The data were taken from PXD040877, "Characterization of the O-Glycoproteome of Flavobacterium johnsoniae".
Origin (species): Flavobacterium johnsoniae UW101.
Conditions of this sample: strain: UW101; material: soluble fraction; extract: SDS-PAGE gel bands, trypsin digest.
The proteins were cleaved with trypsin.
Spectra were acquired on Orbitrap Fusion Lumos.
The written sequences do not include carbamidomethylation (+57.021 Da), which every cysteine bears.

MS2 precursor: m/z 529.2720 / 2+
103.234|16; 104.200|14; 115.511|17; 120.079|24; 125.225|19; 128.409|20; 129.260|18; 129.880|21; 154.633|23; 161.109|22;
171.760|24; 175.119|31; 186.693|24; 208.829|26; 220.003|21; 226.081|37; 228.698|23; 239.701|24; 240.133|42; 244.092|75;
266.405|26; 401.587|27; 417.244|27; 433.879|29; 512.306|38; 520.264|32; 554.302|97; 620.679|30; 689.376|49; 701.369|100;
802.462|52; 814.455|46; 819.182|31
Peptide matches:
1. ENLFHIER	0.99
Mods: none
Chemical formula: C47H72N14O14
Monoisotopic mass: 1056.5352 Da
Mass error: -5.5 ppm
Share of listed intensity explained: 42%
Bonds covered: 5 of 7
Order not fixed by the main ion series: E1-N2, I6-E7
Fragment assignments: immonium F = 120.08; y1 = 175.12; b2-H2O = 226.08; b2 = 244.09; y3 = 417.24; precursor-H2O^2 = 520.26; y4 = 554.30; y5 = 701.37; y6 = 814.46